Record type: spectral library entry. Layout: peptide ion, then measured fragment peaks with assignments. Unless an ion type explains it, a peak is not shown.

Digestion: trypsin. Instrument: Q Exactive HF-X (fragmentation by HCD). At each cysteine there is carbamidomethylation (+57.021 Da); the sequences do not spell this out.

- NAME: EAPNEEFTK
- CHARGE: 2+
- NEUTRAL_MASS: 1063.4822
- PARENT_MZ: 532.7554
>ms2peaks
102.0569 <10>[a1] 120.0826 <5>[immonium F]
129.1043 <27>[y1-H2O] 130.0885 <10>[y1-NH3]
147.1149 <20>[y1] 173.0945 <29>[a2]
183.0791 <33>[b2-H2O] 201.0901 <12>[b2]
230.1532 <8>[y2-H2O] 248.1640 <53>[y2]
341.1491 <9>[int. PNE] 378.2118 <9>[y3-NH3]
395.2345 <7>[y3] 423.7115 <5>[y7-H2O^2]
424.2018 <17>[y7-NH3^2] 432.7149 <100>[y7^2]
470.1942 <6>[int. PNEE] 506.2698 <3>[y4-H2O]
524.2776 <10>[y4] 653.3258 <8>[y5]
750.3398 <4>[y6-NH3] 767.3671 <24>[y6]
864.4224 <28>[y7]
Confidence: very strong

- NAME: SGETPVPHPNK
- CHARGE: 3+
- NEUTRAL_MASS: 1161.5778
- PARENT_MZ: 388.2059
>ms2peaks
102.0569 <22>[immonium E] 110.0734 <7>[immonium H]
117.0679 <33>[a2] 129.1041 <10>[y1-H2O]
130.0885 <3>[y1-NH3] 145.0631 <50>[b2]
147.1151 <8>[y1] 159.0788 <9>[int. GE-CO]
169.1360 <56>[int. PV-CO] 171.1160 <6>[int. TP-CO]
181.1001 <3>[int. TP-H2O] 187.0744 <27>[int. GE]
197.1314 <29>[int. PV] 199.1115 <8>[int. TP]
203.1063 <7>[int. ET-CO] 207.1281 <5>[int. PH-CO]
212.1066 <7>[int. PN] 213.0906 <12>[int. ET-H2O]
231.1009 <7>[int. ET] 235.1225 <17>[int. PH]
246.1142 <2>[a3] 248.1424 <3>[y4^2]
256.0969 <6>[b3-H2O] 261.1605 <4>[y2]
270.1141 <4>[int. GET-H2O] 274.1070 <16>[b3]
280.1709 <3>[int. TPV-H2O] 288.1232 <5>[int. GET]
296.6687 <22>[y5^2] 298.1809 <5>[int. TPV]
340.2048 <6>[y3-H2O] 341.1886 <6>[y3-NH3]
346.2039 <2>[y6^2] 357.1451 <4>[b4-H2O]
358.2137 <70>[y3] 375.1535 <7>[b4]
386.2151 <2>[y7-NH3^2] 394.7296 <20>[y7^2]
431.2454 <7>[int. PVPH] 436.2501 <6>[y8-H2O^2]
445.2553 <14>[y8^2] 446.2229 <3>[int. PHPN]
454.2014 <4>[b5-H2O] 472.2133 <2>[b5]
477.2631 <5>[y4-H2O] 495.2769 <8>[y4]
500.7719 <4>[y9-H2O^2] 529.2836 <4>[y10-H2O^2]
592.3293 <100>[y5] 691.3979 <10>[y6]
788.4542 <32>[y7]
Confidence: very strong

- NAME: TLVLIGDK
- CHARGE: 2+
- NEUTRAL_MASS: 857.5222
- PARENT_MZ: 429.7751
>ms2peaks
129.1042 <9>[y1-H2O] 130.0883 <4>[y1-NH3]
147.1149 <9>[y1] 187.1468 <100>[a2]
197.1320 <2>[b2-H2O] 215.1425 <35>[b2]
244.1323 <2>[y2-H2O] 262.1416 <4>[y2]
284.2010 <2>[int. LIG] 286.1426 <2>[int. IGD]
301.1554 <1>[y3-H2O] 314.2117 <5>[b3]
319.1657 <22>[y3] 326.2484 <2>[int. LVL]
399.2293 <2>[int. LIGD] 432.2515 <22>[y4]
545.3367 <24>[y5] 644.4128 <70>[y6]
757.4897 <4>[y7]
Confidence: very strong

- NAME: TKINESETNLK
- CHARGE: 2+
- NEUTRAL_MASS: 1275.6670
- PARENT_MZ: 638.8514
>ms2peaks
129.1043 <100>[y1-H2O] 130.0886 <9>[y1-NH3]
147.1149 <19>[y1] 212.1433 <12>[b2-H2O]
230.1535 <66>[b2] 260.2018 <5>[y2]
315.2427 <3>[a3] 325.2294 <10>[b3-H2O]
343.2388 <24>[b3] 374.2431 <7>[y3]
440.2527 <3>[b4-NH3] 459.2162 <4>[y8-NH3^2]
475.2955 <11>[y4] 569.3014 <3>[b5-NH3]
588.3253 <18>[y10^2] 604.3378 <4>[y5]
629.8488 <8>[prec-H2O^2] 630.3385 <18>[prec-NH3^2]
802.4052 <5>[b7] 820.4119 <13>[y7]
934.4611 <52>[y8] 1047.5470 <70>[y9]
1130.5786 <4>[b10]
Confidence: very strong

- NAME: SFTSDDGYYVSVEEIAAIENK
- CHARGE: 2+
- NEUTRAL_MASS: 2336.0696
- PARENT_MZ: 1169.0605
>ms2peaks
120.0826 <11>[immonium F] 129.1042 <11>[y1-H2O]
136.0779 <11>[immonium Y] 147.1150 <12>[y1]
207.1161 <28>[a2] 235.1112 <26>[b2]
244.1331 <8>[y2-NH3] 261.1592 <30>[y2]
318.1502 <9>[b3-H2O] 336.1602 <17>[b3]
372.1924 <37>[y3-H2O] 390.2047 <39>[y3]
405.1837 <9>[b4-H2O] 419.1454 <16>[int. TSDD]
503.2900 <35>[y4] 574.3265 <44>[y5]
635.2391 <10>[b6-H2O] 645.3663 <54>[y6]
710.2696 <7>[b7] 758.4562 <19>[y7]
855.3213 <19>[b8-H2O] 873.3332 <14>[b8]
1016.5402 <41>[y9] 1036.4039 <8>[b9]
1115.6184 <19>[y10] 1117.4572 <7>[b10-H2O]
1202.6426 <100>[y11] 1301.7135 <48>[y12]
1464.7811 <48>[y13] 1684.8752 <12>[y15]
1799.8937 <7>[y16]
Confidence: very strong